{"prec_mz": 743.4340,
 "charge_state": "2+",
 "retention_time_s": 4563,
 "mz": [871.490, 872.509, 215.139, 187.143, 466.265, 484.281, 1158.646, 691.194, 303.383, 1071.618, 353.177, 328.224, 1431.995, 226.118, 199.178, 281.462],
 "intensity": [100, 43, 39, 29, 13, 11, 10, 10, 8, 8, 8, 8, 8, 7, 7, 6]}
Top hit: TLLSSIPGAAVTSIR [90%]
Elemental formula: C65H116N18O21 | Explained intensity: 67% | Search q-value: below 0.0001 | Species: Mycobacterium tuberculosis | Measured neutral mass: 1484.853 Da | Residues whose order the peaks leave open: T1-L2, S5-I6, P7-R15
Identified fragments: 871.490 -> y9+; 1071.618 -> y11+; 1158.646 -> y12+; 215.139 -> b2+; 328.224 -> b3+; 484.281 -> b5-H2O+; 187.143 -> a2+; 226.118 -> int(PGA)

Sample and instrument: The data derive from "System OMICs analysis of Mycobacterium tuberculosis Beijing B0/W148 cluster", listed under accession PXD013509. The sample originates from Mycobacterium tuberculosis. Enzyme used for proteolysis: trypsin. Note that the instrument was Q Exactive.